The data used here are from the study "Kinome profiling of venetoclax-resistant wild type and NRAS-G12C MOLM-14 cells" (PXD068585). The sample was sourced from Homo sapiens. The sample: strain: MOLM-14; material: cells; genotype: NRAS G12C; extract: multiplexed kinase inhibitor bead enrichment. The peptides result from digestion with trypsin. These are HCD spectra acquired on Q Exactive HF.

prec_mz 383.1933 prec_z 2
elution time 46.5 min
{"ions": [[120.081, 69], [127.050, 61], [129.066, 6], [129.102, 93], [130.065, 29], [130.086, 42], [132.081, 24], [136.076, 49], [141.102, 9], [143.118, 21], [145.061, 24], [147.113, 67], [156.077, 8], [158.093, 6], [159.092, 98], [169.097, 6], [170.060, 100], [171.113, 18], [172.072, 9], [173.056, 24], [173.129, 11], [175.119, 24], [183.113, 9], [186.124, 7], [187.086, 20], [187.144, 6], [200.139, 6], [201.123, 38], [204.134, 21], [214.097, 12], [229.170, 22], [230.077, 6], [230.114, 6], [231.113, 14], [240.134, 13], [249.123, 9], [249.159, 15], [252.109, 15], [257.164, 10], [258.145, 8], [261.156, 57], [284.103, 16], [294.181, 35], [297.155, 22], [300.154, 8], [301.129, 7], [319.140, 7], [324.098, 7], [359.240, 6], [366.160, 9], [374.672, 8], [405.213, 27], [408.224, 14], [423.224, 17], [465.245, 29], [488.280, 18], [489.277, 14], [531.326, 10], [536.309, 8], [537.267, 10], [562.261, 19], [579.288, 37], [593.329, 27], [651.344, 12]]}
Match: GDGLEFK
Confidence: 0.98
Intensity explained: 31%
Backbone bonds with an ion: 5 of 6
Protein: Serine/threonine-protein kinase Chk1 (CHEK1, O14757)
Position in protein: 446-452
Stretches of unproven order: G1-D2
Ions assigned: y1 at 147.11, y2 at 294.18, y3 at 423.22, y4 at 536.31, y5 at 593.33, b2 at 173.06, b3 at 230.08, y1-H2O at 129.10, y1-NH3 at 130.09, y3-H2O at 405.21, a2 at 145.06, int(GLE) at 300.15, imm. F at 120.08
Probable co-eluting peptide: WNGFGGK, charge 2, m/z 383.19; its peaks: y2 at 204.13, y3 at 261.16, b2 at 301.13, y4 at 408.22, y5 at 465.25, y6 at 579.29